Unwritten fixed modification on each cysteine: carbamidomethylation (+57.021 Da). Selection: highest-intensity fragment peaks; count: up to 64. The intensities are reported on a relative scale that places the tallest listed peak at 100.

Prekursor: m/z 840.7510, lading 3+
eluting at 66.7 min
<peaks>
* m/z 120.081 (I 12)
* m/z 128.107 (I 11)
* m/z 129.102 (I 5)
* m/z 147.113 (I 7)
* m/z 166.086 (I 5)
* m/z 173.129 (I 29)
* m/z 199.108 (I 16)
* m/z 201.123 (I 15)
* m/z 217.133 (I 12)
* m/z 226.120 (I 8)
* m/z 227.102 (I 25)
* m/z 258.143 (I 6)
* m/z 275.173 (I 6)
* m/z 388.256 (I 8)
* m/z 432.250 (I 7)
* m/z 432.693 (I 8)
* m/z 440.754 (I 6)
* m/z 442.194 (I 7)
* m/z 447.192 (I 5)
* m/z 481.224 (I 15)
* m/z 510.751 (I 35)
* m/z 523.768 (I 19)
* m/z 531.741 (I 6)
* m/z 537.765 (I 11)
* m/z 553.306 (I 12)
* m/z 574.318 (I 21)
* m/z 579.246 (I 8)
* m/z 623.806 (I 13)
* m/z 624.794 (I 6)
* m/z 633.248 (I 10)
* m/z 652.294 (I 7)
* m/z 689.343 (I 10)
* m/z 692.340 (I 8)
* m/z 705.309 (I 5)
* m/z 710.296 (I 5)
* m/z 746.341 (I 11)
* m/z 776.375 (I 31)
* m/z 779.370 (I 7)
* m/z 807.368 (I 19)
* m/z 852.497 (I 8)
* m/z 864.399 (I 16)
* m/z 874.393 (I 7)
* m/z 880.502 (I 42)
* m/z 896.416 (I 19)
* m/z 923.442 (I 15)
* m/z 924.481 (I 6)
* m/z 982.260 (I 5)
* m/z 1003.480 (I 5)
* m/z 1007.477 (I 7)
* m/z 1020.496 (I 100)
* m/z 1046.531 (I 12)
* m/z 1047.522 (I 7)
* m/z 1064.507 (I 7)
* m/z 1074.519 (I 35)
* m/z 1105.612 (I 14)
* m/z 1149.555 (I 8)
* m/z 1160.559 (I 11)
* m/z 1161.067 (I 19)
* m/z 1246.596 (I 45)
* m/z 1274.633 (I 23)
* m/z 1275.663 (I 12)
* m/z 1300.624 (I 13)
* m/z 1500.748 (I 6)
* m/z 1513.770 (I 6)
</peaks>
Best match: VTPSQEHLDGPLPEPFSN(+0.98)GEIQK
Estimated probability: 90%
Molecular formula: C111H170N28O39 | Calculated mass: 2519.2180 Da | Explained intensity: 58% | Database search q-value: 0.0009 | Source protein: Na(+)/H(+) exchange regulatory cofactor NHE-RF1 (Nherf1, Q9JJ19) | Residues: 241-263 | Taxon: Rattus norvegicus | Measured neutral mass: 2519.231 Da
Peak identities: y1 147.113 | y2 275.173 | y3 388.256 | y5 574.318 | y6 689.343 | y7 776.375 | y8 923.442 | y9 1020.496 | y9²⁺ 510.751 | y10 1149.555 | y11 1246.596 | y11²⁺ 623.806 | y14 1513.770 | y21²⁺ 1160.559 | b2 201.123 | b7 779.370 | b9 1007.477 | b10 1064.507 | b12 1274.633 | b14 1500.748 | y1-H2O 129.102 | y2-NH3 258.143 | y9-NH3 1003.480 | a2 173.129 | int. TP 199.108 | int. PE 227.102 | int. PSQE 442.194 | int. PFSN(+0.98)GE 633.248 | int. PSQEHL 692.340 | immonium F 120.081 | y21²⁺ M+1 1161.067

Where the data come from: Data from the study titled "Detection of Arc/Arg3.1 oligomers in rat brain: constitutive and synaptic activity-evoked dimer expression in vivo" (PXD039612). Sample origin: Rattus norvegicus. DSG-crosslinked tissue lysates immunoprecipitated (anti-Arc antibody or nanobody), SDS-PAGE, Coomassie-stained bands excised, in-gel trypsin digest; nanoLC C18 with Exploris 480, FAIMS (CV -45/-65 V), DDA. The sample was digested using trypsin. Recorded with HCD fragmentation (instrument: Orbitrap Exploris 480).